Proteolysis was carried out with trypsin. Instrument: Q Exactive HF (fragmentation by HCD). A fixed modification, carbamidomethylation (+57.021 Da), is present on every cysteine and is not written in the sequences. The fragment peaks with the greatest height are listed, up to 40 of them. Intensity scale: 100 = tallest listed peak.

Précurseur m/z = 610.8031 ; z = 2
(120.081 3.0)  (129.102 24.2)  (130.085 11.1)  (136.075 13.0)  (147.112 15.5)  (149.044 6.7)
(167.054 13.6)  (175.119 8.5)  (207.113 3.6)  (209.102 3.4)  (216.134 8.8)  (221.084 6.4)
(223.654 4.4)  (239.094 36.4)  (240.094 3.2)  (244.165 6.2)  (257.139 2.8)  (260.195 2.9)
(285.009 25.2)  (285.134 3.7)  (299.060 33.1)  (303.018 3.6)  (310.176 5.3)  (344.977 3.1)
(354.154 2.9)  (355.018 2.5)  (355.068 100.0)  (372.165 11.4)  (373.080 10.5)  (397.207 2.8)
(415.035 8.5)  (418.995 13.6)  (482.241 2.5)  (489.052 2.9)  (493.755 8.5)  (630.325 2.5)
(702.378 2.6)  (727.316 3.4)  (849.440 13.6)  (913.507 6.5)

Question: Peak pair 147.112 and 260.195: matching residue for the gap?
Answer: A residue mass of 113.084, that of leucine or isoleucine (L/I), matches the observed gap of 113.083.

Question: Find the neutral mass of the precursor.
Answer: 1219.592 Da, obtained as 2 × (m/z − 1.00728).

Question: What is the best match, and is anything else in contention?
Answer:
#1 YAHFEQANIK - 99%

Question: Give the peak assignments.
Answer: 129.102 (y1-H2O); 147.112 (y1); 849.440 (y7); 136.075 (imm Y); 372.165 (b3); 130.085 (y1-NH3); 493.755 (y8(2+)); 207.113 (a2); 120.081 (imm F); 260.195 (y2); 354.154 (b3-H2O); 702.378 (y6)